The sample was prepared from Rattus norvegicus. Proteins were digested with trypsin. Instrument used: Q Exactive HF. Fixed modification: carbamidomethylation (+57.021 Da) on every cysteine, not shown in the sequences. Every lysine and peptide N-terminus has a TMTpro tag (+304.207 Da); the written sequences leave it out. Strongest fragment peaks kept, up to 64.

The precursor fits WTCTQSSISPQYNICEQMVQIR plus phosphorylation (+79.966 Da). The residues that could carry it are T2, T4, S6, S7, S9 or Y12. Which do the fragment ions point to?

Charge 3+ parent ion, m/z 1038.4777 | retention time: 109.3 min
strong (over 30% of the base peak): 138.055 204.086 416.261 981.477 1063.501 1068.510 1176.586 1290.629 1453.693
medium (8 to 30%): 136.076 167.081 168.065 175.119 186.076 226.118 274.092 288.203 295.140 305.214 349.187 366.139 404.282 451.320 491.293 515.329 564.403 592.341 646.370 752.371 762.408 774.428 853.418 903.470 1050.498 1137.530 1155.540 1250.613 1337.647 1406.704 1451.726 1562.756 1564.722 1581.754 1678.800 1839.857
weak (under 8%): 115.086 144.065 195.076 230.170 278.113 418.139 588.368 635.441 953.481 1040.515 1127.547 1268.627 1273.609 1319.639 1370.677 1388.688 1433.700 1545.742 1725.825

With the modification on S9 there is a fit to b7 at 1155.540 and b8 at 1268.627; with it on S7 there is not. The fragment evidence, b6 at 1068.510, b7 at 1155.540 and b8 at 1268.627, agrees with S9 but not with S6. The site that agrees with y11 at 1453.693, y12 at 1581.754 and y13 at 1678.800 is S9 and not Y12. The modification is located at S9, i.e. WTCTQSSIS[+79.9663]PQYNICEQMVQIR.

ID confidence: 0.99
Assigned peaks: y1 175.119, y2 288.203, y3 416.261, y4 515.329, y5 646.370, y6 774.428, y7 903.470, y8 1063.501, y9 1176.586, y10 1290.629, y11 1453.693, y12 1581.754, y13 1678.800, b1 491.293, b2 592.341, b3 752.371, b4 853.418, b5 981.477, b6 1068.510, b7 1155.540, b8 1268.627, y10-NH3 1273.609, y12-NH3 1564.722, b6-H2O 1050.498, b7-H2O 1137.530, b8-H2O 1250.613, b9-H3PO4 1337.647, b11-H3PO4 1562.756, b12-H3PO4 1725.825, b13-H3PO4 1839.857, a5 953.481, a6 1040.515, a7 1127.547, int(PQ) 226.118, int(YN) 278.113, int(CEQ) 418.139, Imm-Y 136.076, whole tag 305.214